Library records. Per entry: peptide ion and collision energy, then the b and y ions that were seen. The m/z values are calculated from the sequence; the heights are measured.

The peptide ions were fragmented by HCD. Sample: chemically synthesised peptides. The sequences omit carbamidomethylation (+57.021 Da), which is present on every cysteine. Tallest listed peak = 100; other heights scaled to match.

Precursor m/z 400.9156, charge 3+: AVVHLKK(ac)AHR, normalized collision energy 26
{171.113, 19.0} b2
{175.119, 9.0} y1
{270.181, 1.0} b3
{277.164, 2.0} y4++
{312.178, 5.0} y2
{341.211, 4.0} y5++
{383.215, 8.0} y3
{397.753, 16.0} y6++
{466.283, 62.0} y7++
{515.817, 100.0} y8++
{520.324, 1.0} b5
{553.320, 8.0} y4
{565.351, 18.0} y9++
{648.419, 1.0} b6
{681.415, 18.0} y5
{794.500, 20.0} y6

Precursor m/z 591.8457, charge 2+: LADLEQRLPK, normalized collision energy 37
{147.113, 20.0} y1
{185.128, 61.0} b2
{244.166, 78.0} y2
{300.155, 100.0} b3
{321.208, 4.0} y5++
{357.250, 7.0} y3
{385.730, 6.0} y6++
{413.239, 4.0} b4
{413.725, 6.0} b7++
{442.272, 32.0} y7++
{499.785, 29.0} y8++
{513.351, 17.0} y4
{535.304, 39.0} y9++
{542.282, 2.0} b5
{641.409, 81.0} y5
{770.452, 83.0} y6
{826.442, 60.0} b7
{883.536, 60.0} y7
{939.526, 20.0} b8
{998.563, 98.0} y8
{1069.600, 49.0} y9

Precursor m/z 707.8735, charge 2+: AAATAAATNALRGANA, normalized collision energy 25
{143.081, 17.5} b2
{214.119, 24.6} b3
{275.135, 21.1} y3
{315.166, 45.6} b4
{386.203, 35.1} b5
{457.241, 19.3} b6
{601.318, 10.5} y13++
{636.836, 5.3} y14++
{663.350, 100.0} b15++
{672.379, 24.6} y7
{958.506, 73.7} y10
{1029.544, 73.7} y11
{1100.581, 43.8} y12
{1201.628, 17.5} y13

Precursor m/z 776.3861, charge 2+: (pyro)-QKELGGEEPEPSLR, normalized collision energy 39
{175.119, 41.0} y1
{240.134, 59.0} b2
{288.203, 6.0} y2
{369.177, 58.0} b3
{375.235, 4.0} y3
{472.288, 100.0} y4
{482.261, 12.0} b4
{601.330, 3.0} y5
{698.383, 95.0} y6
{827.426, 26.0} y7
{956.468, 12.0} y8
{1013.490, 26.0} y9
{1070.511, 87.0} y10
{1183.595, 22.0} y11
{1312.638, 8.0} y12

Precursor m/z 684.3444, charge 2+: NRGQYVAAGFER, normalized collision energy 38
{175.119, 100.0} y1
{271.151, 30.0} b2
{304.162, 9.0} y2
{328.173, 21.0} b3
{359.685, 5.0} b6++
{395.204, 8.0} b7++
{430.722, 4.0} b8++
{451.230, 4.0} y3
{456.231, 8.0} b4
{459.233, 2.0} b9++
{508.251, 21.0} y4
{579.289, 27.0} y5
{597.289, 1.0} b11++
{619.295, 30.0} b5
{627.323, 8.0} y11++
{650.326, 73.0} y6
{718.363, 27.0} b6
{749.394, 47.0} y7
{789.400, 28.0} b7
{860.437, 18.0} b8
{912.457, 45.0} y8
{917.459, 48.0} b9
{1040.516, 17.0} y9
{1064.527, 13.0} b10
{1097.537, 83.0} y10
{1193.570, 21.0} b11

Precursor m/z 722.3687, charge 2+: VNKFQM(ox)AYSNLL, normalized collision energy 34
{132.102, 29.5} y1
{214.119, 44.3} b2
{245.186, 100.0} y2
{342.214, 36.1} b3
{359.229, 3.3} y3
{382.692, 14.8} b6++
{418.210, 37.7} b7++
{489.282, 42.6} b4
{499.742, 11.5} b8++
{543.258, 13.1} b9++
{617.341, 45.9} b5
{656.821, 24.6} b11++
{764.376, 39.4} b6
{827.397, 21.3} y7
{835.413, 67.2} b7
{998.476, 34.4} b8
{1085.508, 19.7} b9
{1199.551, 60.6} b10
{1230.619, 6.6} y10
{1344.662, 3.3} y11

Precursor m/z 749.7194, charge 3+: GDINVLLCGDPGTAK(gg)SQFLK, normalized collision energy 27
{147.113, 9.0} y1
{173.056, 3.0} b2
{260.197, 9.0} y2
{286.140, 19.0} b3
{400.183, 27.0} b4
{407.265, 8.0} y3
{468.269, 5.0} y7++
{499.251, 51.0} b5
{518.793, 2.0} y8++
{535.324, 6.0} y4
{595.830, 100.0} y10++
{612.335, 21.0} b6
{622.356, 23.0} y5
{653.344, 5.0} y11++
{681.854, 14.0} y12++
{725.419, 12.0} b7
{761.870, 77.0} y13++
{818.412, 75.0} y14++
{864.494, 13.0} y6
{874.954, 86.0} y15++
{885.450, 9.0} b8
{924.488, 21.0} y16++
{935.531, 13.0} y7
{981.509, 14.0} y17++
{1036.579, 5.0} y8
{1093.600, 11.0} y9
{1190.653, 73.0} y10
{1305.680, 4.0} y11
{1362.701, 15.0} y12
{1522.732, 8.0} y13
{1635.816, 3.0} y14

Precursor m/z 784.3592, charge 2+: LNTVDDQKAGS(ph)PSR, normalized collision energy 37
{175.119, 27.0} y1
{228.134, 75.0} b2
{262.151, 4.0} y2
{329.182, 46.0} b3
{359.204, 100.0} y3
{513.224, 6.0} y9++
{583.224, 8.0} y5
{654.261, 18.0} y6
{658.304, 4.0} b6
{670.796, 10.0} y12++
{782.356, 9.0} y7
{786.363, 4.0} b7
{1140.468, 15.0} y10
{1239.536, 4.0} y11

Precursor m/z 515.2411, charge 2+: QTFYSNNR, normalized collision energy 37
{175.119, 18.0} y1
{230.114, 7.0} b2
{289.162, 8.0} y2
{403.205, 16.0} y3
{490.237, 100.0} y4
{653.300, 90.0} y5
{800.369, 84.0} y6
{901.416, 15.0} y7

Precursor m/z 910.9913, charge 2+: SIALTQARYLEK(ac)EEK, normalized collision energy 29
{147.113, 53.0} y1
{201.123, 63.0} b2
{272.160, 100.0} b3
{276.155, 69.0} y2
{385.245, 8.0} b4
{405.198, 36.0} y3
{486.292, 6.0} b5
{575.304, 60.0} y4
{704.346, 24.0} y5
{708.896, 7.0} b12++
{718.873, 7.0} y11++
{773.417, 7.0} b13++
{775.415, 23.0} y12++
{810.933, 42.0} y13++
{817.430, 8.0} y6
{841.489, 10.0} b8
{980.494, 8.0} y7
{1004.552, 9.0} b9
{1117.636, 47.0} b10
{1136.595, 17.0} y8
{1207.632, 23.0} y9
{1246.679, 63.0} b11
{1335.690, 8.0} y10
{1416.785, 26.0} b12
{1436.738, 32.0} y11
{1545.827, 38.0} b13
{1674.870, 26.0} b14

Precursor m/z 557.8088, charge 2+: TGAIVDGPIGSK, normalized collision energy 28
{147.113, 2.0} y1
{159.076, 26.0} b2
{230.114, 63.0} b3
{234.145, 1.0} y2
{291.166, 13.0} y3
{343.198, 27.0} b4
{386.714, 2.0} y8++
{442.266, 8.0} b5
{443.256, 4.0} y9++
{478.774, 3.0} y10++
{501.303, 5.0} y5
{557.293, 15.0} b6
{558.325, 50.0} y6
{673.352, 61.0} y7
{772.420, 100.0} y8
{824.451, 2.0} b9
{885.504, 30.0} y9
{956.541, 10.0} y10
{1013.563, 4.0} y11

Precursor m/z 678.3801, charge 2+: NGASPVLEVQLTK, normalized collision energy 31
{147.113, 11.0} y1
{172.072, 36.0} b2
{243.109, 50.0} b3
{248.160, 6.0} y2
{330.141, 24.0} b4
{361.245, 7.0} y3
{489.303, 13.0} y4
{513.813, 32.0} y9++
{557.329, 8.0} y10++
{588.372, 14.0} y5
{717.414, 23.0} y6
{768.389, 2.0} b8
{830.498, 43.0} y7
{929.567, 15.0} y8
{1026.619, 100.0} y9
{1113.651, 40.0} y10
{1184.688, 3.0} y11

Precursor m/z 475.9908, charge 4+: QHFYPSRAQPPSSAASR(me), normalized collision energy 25
{174.106, 2.0} y3++
{189.135, 9.0} y1
{209.624, 3.0} y4++
{253.140, 5.0} y5++
{266.125, 9.0} b2
{276.167, 26.0} y2
{347.204, 80.0} y3
{372.518, 10.0} b9+++
{393.709, 13.0} y8++
{413.193, 8.0} b3
{418.241, 47.0} y4
{458.725, 2.0} b7++
{494.243, 6.0} b8++
{505.273, 53.0} y5
{558.273, 100.0} b9++
{576.257, 5.0} b4
{592.305, 38.0} y6
{606.799, 12.0} b10++
{663.350, 3.0} y13++
{689.358, 13.0} y7
{698.841, 3.0} b12++
{742.357, 3.0} b13++
{760.341, 2.0} b6
{1115.538, 5.0} b9

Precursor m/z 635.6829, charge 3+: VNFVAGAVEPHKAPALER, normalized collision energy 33
{175.119, 12.0} y1
{214.119, 82.0} b2
{304.162, 2.0} y2
{361.187, 51.0} b3
{417.246, 2.0} y3
{460.255, 3.0} b4
{461.267, 15.0} y8++
{509.793, 50.0} y9++
{574.315, 6.0} y10++
{585.336, 27.0} y5
{623.849, 7.0} y11++
{656.373, 33.0} y6
{659.367, 8.0} y12++
{687.878, 49.0} y13++
{723.397, 100.0} y14++
{772.931, 37.0} y15++
{784.468, 23.0} y7
{846.465, 24.0} y16++
{903.487, 5.0} y17++
{921.526, 7.0} y8
{1018.579, 49.0} y9
{1147.622, 10.0} y10
{1246.690, 4.0} y11
{1374.749, 2.0} y13